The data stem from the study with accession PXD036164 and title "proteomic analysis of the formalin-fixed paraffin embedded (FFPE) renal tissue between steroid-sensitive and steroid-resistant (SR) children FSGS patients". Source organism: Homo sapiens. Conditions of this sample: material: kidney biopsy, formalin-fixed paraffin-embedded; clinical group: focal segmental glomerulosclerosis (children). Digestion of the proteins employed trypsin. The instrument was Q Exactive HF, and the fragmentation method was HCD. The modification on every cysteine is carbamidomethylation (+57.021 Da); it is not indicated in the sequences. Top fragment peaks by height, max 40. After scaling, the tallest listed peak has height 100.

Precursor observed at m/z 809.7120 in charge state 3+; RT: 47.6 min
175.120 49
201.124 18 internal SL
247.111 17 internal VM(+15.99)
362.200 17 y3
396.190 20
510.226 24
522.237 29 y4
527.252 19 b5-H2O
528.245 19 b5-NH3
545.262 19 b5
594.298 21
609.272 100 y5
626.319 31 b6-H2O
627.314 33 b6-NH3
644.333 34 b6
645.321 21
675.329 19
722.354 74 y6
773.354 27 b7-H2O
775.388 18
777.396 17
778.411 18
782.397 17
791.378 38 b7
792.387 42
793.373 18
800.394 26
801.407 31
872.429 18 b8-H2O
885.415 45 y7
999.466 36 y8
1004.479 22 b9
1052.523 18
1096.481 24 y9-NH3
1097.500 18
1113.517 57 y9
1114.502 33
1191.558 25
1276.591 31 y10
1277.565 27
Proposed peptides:
1. QTDSLVM(+15.99)VNFYNNYISCTNK | near certain
Modifications: oxidation on M7
Elemental formula: C104H159N27O36S2
Error: +10.7 ppm
Source protein: Dipeptidase 1 (DPEP1, P16444)
Precursor neutral mass: 2426.114 Da
Order not shown by the fragments: Q1-L5, V8-N9, T18-K20